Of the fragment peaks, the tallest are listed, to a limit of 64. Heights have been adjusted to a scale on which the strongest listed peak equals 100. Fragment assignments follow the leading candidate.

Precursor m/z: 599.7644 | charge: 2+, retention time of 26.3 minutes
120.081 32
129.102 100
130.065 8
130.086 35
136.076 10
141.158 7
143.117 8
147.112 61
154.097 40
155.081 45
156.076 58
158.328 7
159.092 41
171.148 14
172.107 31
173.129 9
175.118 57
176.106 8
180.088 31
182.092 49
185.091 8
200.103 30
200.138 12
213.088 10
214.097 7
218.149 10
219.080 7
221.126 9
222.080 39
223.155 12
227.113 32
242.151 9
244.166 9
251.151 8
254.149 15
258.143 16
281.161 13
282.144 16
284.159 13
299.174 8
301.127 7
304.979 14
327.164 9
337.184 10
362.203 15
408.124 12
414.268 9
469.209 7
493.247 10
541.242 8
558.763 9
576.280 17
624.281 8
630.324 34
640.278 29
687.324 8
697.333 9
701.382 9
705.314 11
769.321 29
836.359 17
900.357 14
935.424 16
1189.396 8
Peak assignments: 147.11 -> y(1) +K | 362.20 -> y(3) +SQ | 493.25 -> y(4) +M | 640.28 -> y(5) +M(+15.99) | 769.32 -> y(6) +E | 900.36 -> y(7) +M | 200.10 -> b(2) +QA | 299.17 -> b(3) +V | 129.10 -> y(1)-H2O | 130.09 -> y(1)-NH3 | 258.14 -> y(2)-NH3 | 576.28 -> y(5)-CH4SO | 836.36 -> y(7)-CH4SO | 935.42 -> y(8)-CH4SO | 182.09 -> b(2)-H2O | 281.16 -> b(3)-H2O | 282.14 -> b(3)-NH3 | 541.24 -> b(5)-H2O | 172.11 -> a(2) | 408.12 -> int(MEM(+15.99))
Match: QAVMEM(+15.99)MSQK, moderate, 80%; or QAVMEMM(+15.99)SQK, very low, 15%
The site of the modification is ambiguous.
From protein: Prefoldin subunit 5 (Pfdn5, Q9WU28)
Protein's organism: Mus musculus
Neutral mass: 1197.514 Da

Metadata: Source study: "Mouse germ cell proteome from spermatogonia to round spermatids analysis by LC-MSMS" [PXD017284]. The analysed material came from Mus musculus. Recorded for this sample: material: male germ cells; fraction: fraction 2. For digestion, trypsin was used. The fragmentation method was HCD, and the measurements were made on Q Exactive HF.